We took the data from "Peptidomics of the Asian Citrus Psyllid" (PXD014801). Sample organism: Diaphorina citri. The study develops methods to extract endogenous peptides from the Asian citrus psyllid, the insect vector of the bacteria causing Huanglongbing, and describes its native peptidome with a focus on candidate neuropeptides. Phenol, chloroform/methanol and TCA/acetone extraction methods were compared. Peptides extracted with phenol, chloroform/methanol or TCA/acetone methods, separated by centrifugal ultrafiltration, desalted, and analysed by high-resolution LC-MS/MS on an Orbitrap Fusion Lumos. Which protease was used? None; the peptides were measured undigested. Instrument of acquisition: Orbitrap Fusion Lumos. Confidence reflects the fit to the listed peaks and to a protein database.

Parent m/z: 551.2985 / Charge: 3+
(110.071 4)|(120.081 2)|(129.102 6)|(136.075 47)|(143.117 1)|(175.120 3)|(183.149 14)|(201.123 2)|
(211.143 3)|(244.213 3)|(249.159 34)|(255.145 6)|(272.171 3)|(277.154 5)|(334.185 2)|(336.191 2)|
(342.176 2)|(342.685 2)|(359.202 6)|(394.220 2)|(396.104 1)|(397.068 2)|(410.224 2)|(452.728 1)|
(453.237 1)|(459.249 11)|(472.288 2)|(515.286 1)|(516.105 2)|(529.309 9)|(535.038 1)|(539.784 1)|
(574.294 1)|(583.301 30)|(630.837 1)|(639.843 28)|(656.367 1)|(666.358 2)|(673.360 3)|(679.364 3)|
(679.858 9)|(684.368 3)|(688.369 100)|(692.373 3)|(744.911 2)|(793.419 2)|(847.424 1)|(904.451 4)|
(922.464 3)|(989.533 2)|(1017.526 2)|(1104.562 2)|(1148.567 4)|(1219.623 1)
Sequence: YLPISRETYGISPR (prob. 0.99)
Share of listed intensity explained: 88% | Bond coverage: 13 of 13 | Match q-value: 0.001 | Organism: Diaphorina citri | Order taken from the database: none
Peak labels: 688.369: y12²⁺, 136.075: Imm-Y, 249.159: a2, 583.301: y10²⁺, 639.843: y11²⁺, 183.149: int LP-CO, 459.249: y12³⁺, 529.309: y5, 679.858: y12-NH3²⁺, 359.202: y3, 255.145: y2-NH3, 277.154: b2, 1148.567: y10-NH3, 904.451: y8-H2O, 679.364: y12-H2O²⁺, 211.143: int LP, 692.373: y6, 684.368: int PISRET, 922.464: y8, 175.120: y1, 272.171: y2, 472.288: y4, 201.123: int IS, 342.176: y3-NH3, 793.419: y7, 744.911: y13²⁺, 630.837: y11-H2O²⁺, 574.294: y10-H2O²⁺, 539.784: y9²⁺, 452.728: y8-H2O²⁺